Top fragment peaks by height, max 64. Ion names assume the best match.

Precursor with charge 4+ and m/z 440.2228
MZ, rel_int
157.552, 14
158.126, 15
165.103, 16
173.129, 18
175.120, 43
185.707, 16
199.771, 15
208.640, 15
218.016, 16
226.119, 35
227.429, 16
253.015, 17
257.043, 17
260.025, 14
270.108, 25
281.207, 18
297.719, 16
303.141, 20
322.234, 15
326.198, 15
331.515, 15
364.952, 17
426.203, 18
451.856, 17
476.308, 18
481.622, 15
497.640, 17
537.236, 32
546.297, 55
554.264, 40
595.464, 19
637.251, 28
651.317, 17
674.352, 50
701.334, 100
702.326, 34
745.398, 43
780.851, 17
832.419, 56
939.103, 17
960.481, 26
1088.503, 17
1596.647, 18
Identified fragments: {"y1": 175.12, "int. PGD": 270.11, "y4": 546.30, "y5": 674.35, "b6": 701.33, "y6": 745.40, "y7": 832.42, "y8": 960.48}
Likeliest peptide: FQRPGDPQSAQDK(+57.02)AR
P(correct): 60%
Next best: FQRPGDPQSAQD(+57.02)KAR (confidence 15%)
Too few site-determining ions to place the modification firmly.

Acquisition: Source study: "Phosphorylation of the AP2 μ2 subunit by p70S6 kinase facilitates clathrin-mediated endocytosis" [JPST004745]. Origin (species): Rattus rattus. Ap2m1 (μ2) protein analysed for phosphosites on an LTQ Orbitrap Elite. Recorded for this sample: treatment: p70S6 kinase inhibitor. The enzyme used for digestion was trypsin. Precursors were fragmented using HCD; instrument: LTQ Orbitrap Elite.